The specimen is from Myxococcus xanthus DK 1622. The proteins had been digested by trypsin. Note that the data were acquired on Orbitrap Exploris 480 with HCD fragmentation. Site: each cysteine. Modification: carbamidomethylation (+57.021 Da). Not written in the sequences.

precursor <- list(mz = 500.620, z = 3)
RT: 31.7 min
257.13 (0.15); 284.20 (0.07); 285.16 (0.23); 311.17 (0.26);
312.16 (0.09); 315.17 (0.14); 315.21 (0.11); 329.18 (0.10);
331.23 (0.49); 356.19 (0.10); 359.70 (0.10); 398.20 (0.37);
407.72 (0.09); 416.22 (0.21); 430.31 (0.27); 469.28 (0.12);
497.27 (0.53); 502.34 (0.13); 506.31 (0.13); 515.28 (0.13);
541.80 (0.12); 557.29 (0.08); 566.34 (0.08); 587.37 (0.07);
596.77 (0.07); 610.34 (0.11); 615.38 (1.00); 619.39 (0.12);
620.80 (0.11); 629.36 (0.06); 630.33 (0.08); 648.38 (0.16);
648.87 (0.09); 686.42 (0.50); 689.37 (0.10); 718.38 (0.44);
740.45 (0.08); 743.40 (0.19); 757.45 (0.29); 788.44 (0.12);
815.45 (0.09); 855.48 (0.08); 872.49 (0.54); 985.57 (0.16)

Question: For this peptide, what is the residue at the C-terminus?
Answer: Lysine, written K.

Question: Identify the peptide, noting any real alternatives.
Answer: SVQTVLDAANAVIAK (near certain)

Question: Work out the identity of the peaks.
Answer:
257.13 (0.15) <AAN internal>; 284.20 (0.07) <AVI internal>; 285.16 (0.23) <NAV internal>; 311.17 (0.26) <VQT-H2O internal>;
312.16 (0.09) <none>; 315.17 (0.14) <b3>; 315.21 (0.11) <none>; 329.18 (0.10) <VQT internal>;
331.23 (0.49) <y3>; 356.19 (0.10) <none>; 359.70 (0.10) <none>; 398.20 (0.37) <b4-H2O>;
407.72 (0.09) <none>; 416.22 (0.21) <b4>; 430.31 (0.27) <y4>; 469.28 (0.12) <none>;
497.27 (0.53) <b5-H2O>; 502.34 (0.13) <none>; 506.31 (0.13) <none>; 515.28 (0.13) <b5>;
541.80 (0.12) <none>; 557.29 (0.08) <none>; 566.34 (0.08) <none>; 587.37 (0.07) <none>;
596.77 (0.07) <none>; 610.34 (0.11) <none>; 615.38 (1.00) <y6>; 619.39 (0.12) <none>;
620.80 (0.11) <none>; 629.36 (0.06) <none>; 630.33 (0.08) <none>; 648.38 (0.16) <y13-H2O++>;
648.87 (0.09) <y13-NH3++>; 686.42 (0.50) <y7>; 689.37 (0.10) <none>; 718.38 (0.44) <none>;
740.45 (0.08) <none>; 743.40 (0.19) <b7>; 757.45 (0.29) <y8>; 788.44 (0.12) <none>;
815.45 (0.09) <none>; 855.48 (0.08) <none>; 872.49 (0.54) <y9>; 985.57 (0.16) <y10>

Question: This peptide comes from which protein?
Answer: DNA 3'-5' helicase (MXAN_1992, Q1DAU6), residues 284 to 298.